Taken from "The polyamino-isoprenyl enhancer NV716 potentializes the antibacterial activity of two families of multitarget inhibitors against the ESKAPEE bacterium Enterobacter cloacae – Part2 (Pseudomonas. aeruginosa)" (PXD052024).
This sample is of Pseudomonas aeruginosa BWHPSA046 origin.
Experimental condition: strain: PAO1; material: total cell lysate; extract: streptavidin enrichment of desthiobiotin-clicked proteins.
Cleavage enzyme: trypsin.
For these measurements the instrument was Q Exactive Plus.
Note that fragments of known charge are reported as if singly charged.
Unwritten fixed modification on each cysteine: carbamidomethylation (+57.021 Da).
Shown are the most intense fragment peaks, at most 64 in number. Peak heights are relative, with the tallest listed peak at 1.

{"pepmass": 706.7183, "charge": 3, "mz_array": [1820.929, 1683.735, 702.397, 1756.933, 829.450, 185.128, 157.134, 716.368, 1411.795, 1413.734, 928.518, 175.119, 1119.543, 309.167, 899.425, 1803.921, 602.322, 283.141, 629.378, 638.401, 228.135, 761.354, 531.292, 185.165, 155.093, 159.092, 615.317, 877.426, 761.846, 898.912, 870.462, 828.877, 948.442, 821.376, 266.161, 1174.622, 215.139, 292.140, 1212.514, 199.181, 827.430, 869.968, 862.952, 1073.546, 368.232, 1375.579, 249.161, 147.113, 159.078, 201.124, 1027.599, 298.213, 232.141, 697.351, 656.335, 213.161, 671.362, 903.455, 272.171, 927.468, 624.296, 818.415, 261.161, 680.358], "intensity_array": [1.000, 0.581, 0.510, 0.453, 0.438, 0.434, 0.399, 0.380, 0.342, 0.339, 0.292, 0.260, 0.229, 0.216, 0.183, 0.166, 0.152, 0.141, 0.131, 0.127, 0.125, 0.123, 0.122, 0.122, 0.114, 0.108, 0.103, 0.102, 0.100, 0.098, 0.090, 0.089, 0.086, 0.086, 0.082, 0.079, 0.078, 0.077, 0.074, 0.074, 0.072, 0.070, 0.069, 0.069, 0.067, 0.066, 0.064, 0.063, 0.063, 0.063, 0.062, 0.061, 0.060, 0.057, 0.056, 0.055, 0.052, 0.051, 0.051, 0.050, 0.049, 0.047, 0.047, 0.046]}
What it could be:
1. AIIPANINHTELEPM[Oxidation]IIGR - 90%
PTMs: oxidation on M15; Monoisotopic mass: 2117.1303 Da; Precursor error: +1.3 ppm; Backbone bonds with an ion: 7 of 18; Order taken from the database: A1-I2, P4-N8, H9-E11, L12-E13, P14-I17
Interpreted peaks: 175.119 [y1] | 232.141 [y2] | 702.397 [y6] | 656.335 [y11++] | 1820.929 [y16] | 185.128 [b2] | 298.213 [b3] | 1174.622 [b11] | 638.401 [y6-CH4SO] | 818.415 [y14-NH3++] | 1756.933 [y16-CH4SO] | 1803.921 [y16-NH3] | 157.134 [a2] | 283.141 [internal-PAN]